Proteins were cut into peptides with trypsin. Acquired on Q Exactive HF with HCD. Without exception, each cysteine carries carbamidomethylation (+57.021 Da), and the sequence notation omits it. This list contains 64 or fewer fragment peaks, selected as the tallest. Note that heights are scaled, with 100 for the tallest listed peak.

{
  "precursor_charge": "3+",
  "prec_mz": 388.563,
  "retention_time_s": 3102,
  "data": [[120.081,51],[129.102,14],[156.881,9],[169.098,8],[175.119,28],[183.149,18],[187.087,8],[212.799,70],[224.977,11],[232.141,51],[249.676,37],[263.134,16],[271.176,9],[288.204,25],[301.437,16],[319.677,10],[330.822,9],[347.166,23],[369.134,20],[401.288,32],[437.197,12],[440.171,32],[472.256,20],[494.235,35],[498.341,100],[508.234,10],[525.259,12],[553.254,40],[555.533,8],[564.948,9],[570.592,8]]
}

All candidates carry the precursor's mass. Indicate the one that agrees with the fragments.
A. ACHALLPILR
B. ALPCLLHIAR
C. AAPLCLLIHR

Answer: A, ACHALLPILR. How many b and y ions does each candidate match? 8 for A, 1 for B and 1 for C.

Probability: 99%
Peak labels:
498.341 → y4
553.254 → b5
249.676 → y4²⁺
440.171 → b4
401.288 → y3
175.119 → y1
288.204 → y2
369.134 → b3
525.259 → a5
271.176 → y2-NH3